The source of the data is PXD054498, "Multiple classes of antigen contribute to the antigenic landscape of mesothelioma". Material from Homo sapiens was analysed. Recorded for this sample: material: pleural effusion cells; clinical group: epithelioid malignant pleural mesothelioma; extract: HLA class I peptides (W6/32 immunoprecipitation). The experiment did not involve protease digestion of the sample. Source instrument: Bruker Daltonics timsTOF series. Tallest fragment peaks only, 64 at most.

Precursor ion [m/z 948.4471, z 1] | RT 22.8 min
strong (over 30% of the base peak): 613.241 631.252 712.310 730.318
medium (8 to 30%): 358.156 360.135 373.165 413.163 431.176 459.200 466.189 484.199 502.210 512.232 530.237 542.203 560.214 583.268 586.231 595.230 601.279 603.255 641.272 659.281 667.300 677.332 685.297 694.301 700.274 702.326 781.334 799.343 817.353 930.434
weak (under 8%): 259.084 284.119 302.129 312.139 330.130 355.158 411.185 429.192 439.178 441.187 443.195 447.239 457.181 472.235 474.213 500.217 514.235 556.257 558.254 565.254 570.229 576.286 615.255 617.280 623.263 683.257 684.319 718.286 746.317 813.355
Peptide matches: {"AEATEEVSL": 0.99}
Elemental formula: C39H65N9O18 | Monoisotopic mass: 947.4448 Da | Precursor mass error: -5.2 ppm | Share of listed intensity explained: 62% | Cleavages seen: 6 of 8 | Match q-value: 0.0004 | From protein: Sorting nexin-2 (SNX2, O60749) | Residues: 75-83 | Species: Homo sapiens
Peak annotations: 284.12 [internal EAT-H2O], 302.13 [internal EAT], 355.16 [b4-H2O], 358.16 [internal EEV], 360.14 [internal TEE], 373.17 [b4], 431.18 [internal EATE], 447.24 [y4], 459.20 [internal TEEV], 474.21 [a5], 484.20 [b5-H2O], 502.21 [b5], 576.29 [y5], 603.26 [a6], 613.24 [b6-H2O], 631.25 [b6], 677.33 [y6], 702.33 [a7], 712.31 [b7-H2O], 730.32 [b7], 799.34 [b8-H2O], 817.35 [b8], 930.43 [parent-H2O]